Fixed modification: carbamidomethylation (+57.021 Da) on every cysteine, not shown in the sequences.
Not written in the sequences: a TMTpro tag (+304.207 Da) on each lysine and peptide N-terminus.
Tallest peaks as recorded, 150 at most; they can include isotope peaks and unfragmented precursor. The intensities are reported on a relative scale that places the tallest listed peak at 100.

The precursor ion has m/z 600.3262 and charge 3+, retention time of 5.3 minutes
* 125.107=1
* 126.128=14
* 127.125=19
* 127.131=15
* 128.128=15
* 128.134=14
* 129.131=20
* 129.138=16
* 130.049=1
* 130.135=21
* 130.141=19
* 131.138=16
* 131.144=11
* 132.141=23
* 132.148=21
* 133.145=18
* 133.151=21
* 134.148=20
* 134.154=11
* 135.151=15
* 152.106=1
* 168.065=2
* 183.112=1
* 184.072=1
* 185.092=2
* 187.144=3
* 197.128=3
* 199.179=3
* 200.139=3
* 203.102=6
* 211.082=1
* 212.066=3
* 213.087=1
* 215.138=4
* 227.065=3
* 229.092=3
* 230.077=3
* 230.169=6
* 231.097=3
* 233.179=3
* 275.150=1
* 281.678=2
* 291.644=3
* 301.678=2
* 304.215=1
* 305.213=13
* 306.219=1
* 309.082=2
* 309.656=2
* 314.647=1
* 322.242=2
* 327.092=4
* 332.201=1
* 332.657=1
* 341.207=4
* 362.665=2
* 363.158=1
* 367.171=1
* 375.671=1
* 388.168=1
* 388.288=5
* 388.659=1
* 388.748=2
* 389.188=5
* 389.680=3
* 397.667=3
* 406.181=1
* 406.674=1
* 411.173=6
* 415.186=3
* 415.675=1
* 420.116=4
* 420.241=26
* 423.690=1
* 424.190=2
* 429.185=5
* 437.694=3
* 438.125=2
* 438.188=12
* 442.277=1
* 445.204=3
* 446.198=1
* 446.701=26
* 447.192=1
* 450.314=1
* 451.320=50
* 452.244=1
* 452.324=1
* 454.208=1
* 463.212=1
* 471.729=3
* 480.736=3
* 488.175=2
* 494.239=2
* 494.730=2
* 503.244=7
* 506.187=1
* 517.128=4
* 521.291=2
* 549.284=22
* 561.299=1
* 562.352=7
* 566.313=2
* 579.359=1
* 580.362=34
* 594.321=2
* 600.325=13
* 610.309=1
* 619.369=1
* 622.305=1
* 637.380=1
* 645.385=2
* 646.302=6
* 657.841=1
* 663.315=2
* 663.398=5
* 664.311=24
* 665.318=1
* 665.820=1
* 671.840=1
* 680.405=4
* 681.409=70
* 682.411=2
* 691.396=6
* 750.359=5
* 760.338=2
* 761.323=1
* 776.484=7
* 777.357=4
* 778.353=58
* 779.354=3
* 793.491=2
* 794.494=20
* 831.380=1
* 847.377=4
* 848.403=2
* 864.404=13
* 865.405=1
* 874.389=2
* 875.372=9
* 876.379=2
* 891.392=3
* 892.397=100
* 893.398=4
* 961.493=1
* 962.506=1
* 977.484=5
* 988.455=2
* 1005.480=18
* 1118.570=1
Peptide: DEDNNLLTEK
Probability: 0.99
Molecular formula: C64[13C]14H129N15[15N]4O28; Theoretical neutral mass: 1797.9606 Da; Error: -2.1 ppm; Share of listed intensity explained: 80%; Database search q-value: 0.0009; Protein: SPARC (SPARC, P09486)
Interpreted peaks:
126.128 → reporter
127.125 → reporter
127.131 → reporter
128.128 → reporter
128.134 → reporter
129.131 → reporter
129.138 → reporter
130.135 → reporter
130.141 → reporter
131.138 → reporter
131.144 → reporter
132.141 → reporter
132.148 → reporter
133.145 → reporter
133.151 → reporter
134.148 → reporter
134.154 → reporter
135.151 → reporter
187.144 → LT-CO internal
197.128 → LT-H2O internal
203.102 → TE-CO internal
213.087 → TE-H2O internal
215.138 → LT internal
229.092 → NN internal
230.077 → DN internal
231.097 → TE internal
281.678 → y2-H2O++
305.213 → whole tag
306.219 → whole tag 13C
332.201 → y3-H2O++
341.207 → y3++
388.748 → y4-H2O++
420.241 → b1
451.320 → y1
452.324 → y1 13C
521.291 → a2
549.284 → b2
562.352 → y2-H2O
580.362 → y2
594.321 → prec-H2O+++
600.325 → prec+++
646.302 → b3-H2O
663.398 → y3-H2O
664.311 → b3
665.318 → b3 13C
681.409 → y3
682.411 → y3 13C
750.359 → a4
760.338 → b4-H2O
761.323 → b4-NH3
776.484 → y4-H2O
778.353 → b4
779.354 → b4 13C
794.494 → y4
864.404 → a5
865.405 → a5 13C
874.389 → b5-H2O
875.372 → b5-NH3
876.379 → b5-NH3 13C
892.397 → b5
893.398 → b5 13C
977.484 → a6
988.455 → b6-NH3
1005.480 → b6
1118.570 → b7

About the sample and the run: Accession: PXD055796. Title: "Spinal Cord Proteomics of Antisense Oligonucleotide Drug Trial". This sample is of Homo sapiens origin. The sample: run type: fraction series; material: spinal cord tissue; extract: high-pH reversed-phase peptide fraction; fraction: 43. Cleaved with trypsin. Recorded with HCD fragmentation (instrument: Orbitrap Astral).